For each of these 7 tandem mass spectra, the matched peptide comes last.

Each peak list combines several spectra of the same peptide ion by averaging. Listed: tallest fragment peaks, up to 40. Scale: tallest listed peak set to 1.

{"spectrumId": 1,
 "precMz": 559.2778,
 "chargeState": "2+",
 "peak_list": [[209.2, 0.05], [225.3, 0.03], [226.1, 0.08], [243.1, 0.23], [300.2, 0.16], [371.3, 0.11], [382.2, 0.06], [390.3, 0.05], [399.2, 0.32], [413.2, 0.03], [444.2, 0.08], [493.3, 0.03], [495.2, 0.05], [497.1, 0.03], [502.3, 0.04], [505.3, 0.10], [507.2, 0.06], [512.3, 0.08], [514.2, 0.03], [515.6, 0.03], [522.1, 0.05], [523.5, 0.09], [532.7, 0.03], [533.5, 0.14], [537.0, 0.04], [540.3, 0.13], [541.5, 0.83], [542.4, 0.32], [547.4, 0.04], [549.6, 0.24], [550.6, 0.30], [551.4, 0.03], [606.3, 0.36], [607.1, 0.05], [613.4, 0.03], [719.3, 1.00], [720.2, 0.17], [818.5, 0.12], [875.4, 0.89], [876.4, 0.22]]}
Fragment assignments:
390.3	y3 +NEK
505.3	y4 +D
606.3	y5 +T
719.3	y6 +I
818.5	y7 +V
875.4	y8 +G
502.3	y9²⁺ +Q
243.1	b2 +NQ
300.2	b3 +G
399.2	b4 +V
512.3	b5 +I
613.4	b6 +T
225.3	b2-H2O
226.1	b2-NH3
382.2	b4-NH3
495.2	b5-NH3
371.3	a4
550.6	precursor-H2O²⁺
720.2	y6+i
876.4	y8+i
Assignment: NQGVITDNEK
Confidence: firm

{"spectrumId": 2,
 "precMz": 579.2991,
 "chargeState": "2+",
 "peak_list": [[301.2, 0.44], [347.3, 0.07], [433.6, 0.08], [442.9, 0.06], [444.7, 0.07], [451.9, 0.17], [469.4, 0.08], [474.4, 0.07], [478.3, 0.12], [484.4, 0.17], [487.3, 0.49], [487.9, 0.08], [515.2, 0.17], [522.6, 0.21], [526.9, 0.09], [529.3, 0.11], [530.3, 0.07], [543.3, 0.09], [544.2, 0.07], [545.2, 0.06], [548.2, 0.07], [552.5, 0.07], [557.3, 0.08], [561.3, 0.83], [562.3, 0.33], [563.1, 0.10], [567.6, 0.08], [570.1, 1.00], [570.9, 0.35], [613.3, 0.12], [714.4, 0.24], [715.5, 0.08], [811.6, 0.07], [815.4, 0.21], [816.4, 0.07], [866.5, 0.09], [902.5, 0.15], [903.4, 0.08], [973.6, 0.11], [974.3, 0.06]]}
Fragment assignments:
347.3	y3 +TAR
484.4	y4 +H
613.3	y5 +E
714.4	y6 +T
815.4	y7 +T
902.5	y8 +S
451.9	y8²⁺
973.6	y9 +A
487.3	y9²⁺
811.6	b8
442.9	y8-H2O²⁺
478.3	y9-H2O²⁺
570.1	precursor-H2O²⁺
715.5	y6+i
816.4	y7+i
903.4	y8+i
Assignment: LAASTTEHTAR
Confidence: firm

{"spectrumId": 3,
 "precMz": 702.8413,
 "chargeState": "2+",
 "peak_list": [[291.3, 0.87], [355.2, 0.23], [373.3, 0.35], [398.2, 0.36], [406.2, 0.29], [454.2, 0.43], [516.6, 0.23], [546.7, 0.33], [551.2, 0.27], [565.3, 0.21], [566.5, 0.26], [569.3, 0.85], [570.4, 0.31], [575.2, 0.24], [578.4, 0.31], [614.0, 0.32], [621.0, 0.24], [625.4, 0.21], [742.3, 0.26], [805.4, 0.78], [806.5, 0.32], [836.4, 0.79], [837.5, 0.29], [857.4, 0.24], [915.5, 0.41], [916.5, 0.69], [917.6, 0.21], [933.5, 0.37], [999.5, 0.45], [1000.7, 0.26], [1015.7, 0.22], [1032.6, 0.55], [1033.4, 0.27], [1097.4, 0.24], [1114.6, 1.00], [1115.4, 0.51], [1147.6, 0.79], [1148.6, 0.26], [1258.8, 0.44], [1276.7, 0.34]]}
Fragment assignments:
291.3	y3 +SGK
406.2	y4 +D
569.3	y5 +Y
805.4	y7 +VH
933.5	y8 +Q
1032.6	y9 +V
1147.6	y10 +D
1276.7	y11 +E
373.3	b3 +KED
836.4	b7
999.5	b8 +Y
1114.6	b9 +D
565.3	y10-H2O²⁺
355.2	b3-H2O
454.2	b4-H2O
621.0	b11-H2O²⁺
570.4	y5+i
806.5	y7+i
837.5	b7+i
1033.4	y9+i
1115.4	b9+i
1148.6	y10+i
Assignment: KEDVQVHYDSGK
Confidence: firm

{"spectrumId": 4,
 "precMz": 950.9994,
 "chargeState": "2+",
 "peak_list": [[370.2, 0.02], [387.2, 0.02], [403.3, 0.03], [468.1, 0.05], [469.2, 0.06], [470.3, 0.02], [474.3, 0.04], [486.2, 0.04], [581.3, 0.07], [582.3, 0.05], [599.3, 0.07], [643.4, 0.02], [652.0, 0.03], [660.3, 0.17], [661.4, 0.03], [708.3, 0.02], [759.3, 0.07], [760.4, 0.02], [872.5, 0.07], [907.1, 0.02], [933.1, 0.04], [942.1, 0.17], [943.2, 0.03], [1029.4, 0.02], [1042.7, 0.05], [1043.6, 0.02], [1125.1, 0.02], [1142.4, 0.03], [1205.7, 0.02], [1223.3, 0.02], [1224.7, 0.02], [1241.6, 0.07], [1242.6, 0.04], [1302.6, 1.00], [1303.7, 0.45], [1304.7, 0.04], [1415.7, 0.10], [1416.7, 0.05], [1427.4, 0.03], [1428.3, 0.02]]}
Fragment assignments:
403.3	y4
474.3	y5 +A
660.3	y6 +W
759.3	y7 +V
872.5	y8 +L
1042.7	y10 +GL
1302.6	y12 +PY
652.0	y12²⁺
1415.7	y13 +I
708.3	y13²⁺
387.2	b3 +QEE
486.2	b4 +V
599.3	b5 +I
1029.4	b9
1142.4	b10 +L
1241.6	b11 +V
370.2	b3-NH3
468.1	b4-H2O
469.2	b4-NH3
581.3	b5-H2O
1224.7	b11-NH3
942.1	precursor-H2O²⁺
470.3	b4-NH3+i
661.4	y6+i
760.4	y7+i
1043.6	y10+i
1242.6	b11+i
1303.7	y12+i
1416.7	y13+i
Assignment: QEEVIPYGLLVWAGGNR
Confidence: firm

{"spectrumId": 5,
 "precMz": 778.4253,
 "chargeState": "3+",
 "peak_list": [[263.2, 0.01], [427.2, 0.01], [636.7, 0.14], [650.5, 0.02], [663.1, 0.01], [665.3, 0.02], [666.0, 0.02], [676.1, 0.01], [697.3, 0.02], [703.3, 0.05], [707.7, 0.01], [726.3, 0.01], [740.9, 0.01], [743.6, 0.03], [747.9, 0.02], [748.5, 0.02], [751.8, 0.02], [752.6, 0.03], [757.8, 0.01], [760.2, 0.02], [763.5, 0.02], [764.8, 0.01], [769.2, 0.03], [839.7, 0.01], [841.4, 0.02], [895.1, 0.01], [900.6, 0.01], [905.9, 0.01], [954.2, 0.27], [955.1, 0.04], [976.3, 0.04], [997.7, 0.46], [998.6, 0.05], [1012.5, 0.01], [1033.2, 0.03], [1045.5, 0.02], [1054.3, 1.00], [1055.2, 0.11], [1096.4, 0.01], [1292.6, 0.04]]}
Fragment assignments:
841.4	y14²⁺
954.2	y16²⁺ +PQ
636.7	y16³⁺
997.7	y17²⁺ +S
1054.3	y18²⁺ +I
703.3	y18³⁺
Assignment: LIISPQFALGSVLEYENQRR
Confidence: good

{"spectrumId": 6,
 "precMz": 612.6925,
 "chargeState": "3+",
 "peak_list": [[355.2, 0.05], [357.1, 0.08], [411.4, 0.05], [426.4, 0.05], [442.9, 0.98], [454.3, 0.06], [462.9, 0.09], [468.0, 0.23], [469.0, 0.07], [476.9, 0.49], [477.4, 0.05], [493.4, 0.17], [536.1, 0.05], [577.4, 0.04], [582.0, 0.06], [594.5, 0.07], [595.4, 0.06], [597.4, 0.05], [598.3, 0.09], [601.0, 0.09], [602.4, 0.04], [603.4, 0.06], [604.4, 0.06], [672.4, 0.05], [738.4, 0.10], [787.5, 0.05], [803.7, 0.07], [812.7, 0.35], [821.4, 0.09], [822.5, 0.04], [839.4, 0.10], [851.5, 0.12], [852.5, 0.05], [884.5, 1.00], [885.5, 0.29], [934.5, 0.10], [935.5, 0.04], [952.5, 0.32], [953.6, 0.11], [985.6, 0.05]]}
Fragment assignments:
672.4	y6
787.5	y7 +D
884.5	y8 +P
442.9	y8²⁺
985.6	y9 +T
493.4	y9²⁺
812.7	y14²⁺
738.4	b6
851.5	b7 +I
426.4	b7²⁺
952.5	b8 +T
476.9	b8²⁺
355.2	y3-H2O
934.5	b8-H2O
468.0	b8-H2O²⁺
852.5	b7+i
885.5	y8+i
953.6	b8+i
Assignment: IVFHIQITPDAVEILK
Confidence: good

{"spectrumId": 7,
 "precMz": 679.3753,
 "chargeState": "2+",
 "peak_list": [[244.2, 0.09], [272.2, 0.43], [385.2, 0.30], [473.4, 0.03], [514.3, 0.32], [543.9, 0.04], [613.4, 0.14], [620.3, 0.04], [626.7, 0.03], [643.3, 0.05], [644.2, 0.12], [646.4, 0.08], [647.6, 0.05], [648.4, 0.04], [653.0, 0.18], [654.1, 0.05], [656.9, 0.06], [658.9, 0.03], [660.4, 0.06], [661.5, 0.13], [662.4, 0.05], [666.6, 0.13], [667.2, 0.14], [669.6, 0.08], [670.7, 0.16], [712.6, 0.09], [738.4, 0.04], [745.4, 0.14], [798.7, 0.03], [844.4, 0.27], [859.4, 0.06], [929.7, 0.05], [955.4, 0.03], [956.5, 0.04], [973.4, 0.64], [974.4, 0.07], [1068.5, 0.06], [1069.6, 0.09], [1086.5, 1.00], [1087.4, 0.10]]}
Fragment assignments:
646.4	y6
745.4	y7 +V
859.4	y8 +N
973.4	y9 +N
1086.5	y10 +I
543.9	y10²⁺
272.2	b3 +SLA
385.2	b4 +I
613.4	b6 +NN
712.6	b7 +V
955.4	y9-H2O
956.5	y9-NH3
1068.5	y10-H2O
1069.6	y10-NH3
244.2	a3
670.7	precursor-H2O²⁺
974.4	y9+i
1087.4	y10+i
Assignment: SLAINNVANNSLK
Confidence: good

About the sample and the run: The sample analysed here came from Schizosaccharomyces pombe. Which fragmentation method? CID. Fragment tolerance: 0.5 m/z.